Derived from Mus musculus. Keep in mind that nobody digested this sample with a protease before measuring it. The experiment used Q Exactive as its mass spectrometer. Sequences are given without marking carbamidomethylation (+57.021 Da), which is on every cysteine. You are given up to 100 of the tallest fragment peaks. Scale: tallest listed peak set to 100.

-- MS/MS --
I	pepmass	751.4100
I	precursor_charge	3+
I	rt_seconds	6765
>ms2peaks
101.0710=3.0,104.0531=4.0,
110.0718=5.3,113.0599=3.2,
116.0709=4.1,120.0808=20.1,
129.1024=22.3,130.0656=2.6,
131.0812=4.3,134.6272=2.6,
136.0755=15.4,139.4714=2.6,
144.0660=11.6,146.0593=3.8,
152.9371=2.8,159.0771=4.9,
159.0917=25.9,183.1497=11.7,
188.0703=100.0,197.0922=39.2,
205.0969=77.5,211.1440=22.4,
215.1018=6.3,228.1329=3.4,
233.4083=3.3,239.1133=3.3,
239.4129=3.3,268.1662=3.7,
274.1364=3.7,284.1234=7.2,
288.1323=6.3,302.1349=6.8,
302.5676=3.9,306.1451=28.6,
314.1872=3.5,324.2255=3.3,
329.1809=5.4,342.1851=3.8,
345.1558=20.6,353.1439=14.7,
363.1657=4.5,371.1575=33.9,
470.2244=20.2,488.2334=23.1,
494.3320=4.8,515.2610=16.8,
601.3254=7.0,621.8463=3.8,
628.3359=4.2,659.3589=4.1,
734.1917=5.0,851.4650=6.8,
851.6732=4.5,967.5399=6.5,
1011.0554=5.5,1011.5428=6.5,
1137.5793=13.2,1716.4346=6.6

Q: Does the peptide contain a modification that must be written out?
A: Yes. Reportable: acetylation on the N-terminus.

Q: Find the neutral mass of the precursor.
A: 2251.208 Da; that is (m/z − 1.00728) times 3.

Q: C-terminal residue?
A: Tryptophan, symbol W.

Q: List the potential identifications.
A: {"(ac)-TASSVLLHTGQKMPLIGLGTW": 0.99}

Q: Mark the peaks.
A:
205.0969: y1
306.1451: y2
363.1657: y3
144.0660: b1
215.1018: b2
302.1349: b3
488.2334: b5
601.3254: b6
851.4650: b8
1137.5793: b11
288.1323: y2-18
345.1558: y3-18
515.2610: y5-18
628.3359: y6-18
967.5399: y18-17^2
1011.0554: y19-17^2
197.0922: b2-18
284.1234: b3-18
371.1575: b4-18
470.2244: b5-18
116.0709: a1
274.1364: a3
131.0812: int(AS-28)
159.0771: int(AS)
183.1497: int(PL-28)
211.1440: int(PL)
228.1329: int(GLG)
239.1133: int(HT)
324.2255: int(PLI)
329.1809: int(GLGT)
342.1851: int(MPL)
494.3320: int(PLIGL)
101.0710: Q immonium
104.0531: M immonium
110.0718: H immonium
159.0917: W immonium